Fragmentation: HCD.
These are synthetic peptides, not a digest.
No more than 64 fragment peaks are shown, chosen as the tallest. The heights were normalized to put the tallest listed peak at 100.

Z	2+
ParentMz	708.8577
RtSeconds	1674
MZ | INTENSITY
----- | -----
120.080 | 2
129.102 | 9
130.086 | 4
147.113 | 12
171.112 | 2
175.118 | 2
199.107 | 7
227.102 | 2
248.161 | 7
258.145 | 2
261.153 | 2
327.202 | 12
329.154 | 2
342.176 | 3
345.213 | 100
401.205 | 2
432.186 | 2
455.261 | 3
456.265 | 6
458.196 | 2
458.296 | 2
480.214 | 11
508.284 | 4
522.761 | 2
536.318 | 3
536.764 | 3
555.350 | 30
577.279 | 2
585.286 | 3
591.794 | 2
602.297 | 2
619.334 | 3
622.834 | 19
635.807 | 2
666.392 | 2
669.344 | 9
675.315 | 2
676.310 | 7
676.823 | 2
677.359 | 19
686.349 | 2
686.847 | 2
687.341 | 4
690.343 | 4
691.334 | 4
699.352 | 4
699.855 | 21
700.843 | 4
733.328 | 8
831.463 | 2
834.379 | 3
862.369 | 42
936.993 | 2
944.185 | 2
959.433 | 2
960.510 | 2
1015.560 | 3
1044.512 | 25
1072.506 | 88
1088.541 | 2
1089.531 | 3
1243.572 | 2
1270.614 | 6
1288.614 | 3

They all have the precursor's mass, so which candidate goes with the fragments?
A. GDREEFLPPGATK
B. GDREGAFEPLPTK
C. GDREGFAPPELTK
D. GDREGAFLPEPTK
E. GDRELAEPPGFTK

The answer is B, GDREGAFEPLPTK.

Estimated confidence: 99%
Ions assigned: [(120.08, "Imm-F"), (129.10, "y1-18"), (130.09, "y1-17"), (147.11, "y1"), (171.11, "int. PT-28"), (199.11, "int. PT"), (227.10, "int. EP"), (248.16, "y2"), (327.20, "y3-18"), (329.15, "b3"), (345.21, "y3"), (458.20, "b4"), (458.30, "y4"), (480.21, "b9^2+"), (555.35, "y5"), (585.29, "b11^2+"), (622.83, "y11^2+"), (635.81, "b12^2+"), (699.86, "prec-18^2+"), (733.33, "b7"), (831.46, "y7"), (834.38, "a8"), (862.37, "b8"), (1044.51, "a10"), (1072.51, "b10"), (1270.61, "b12")]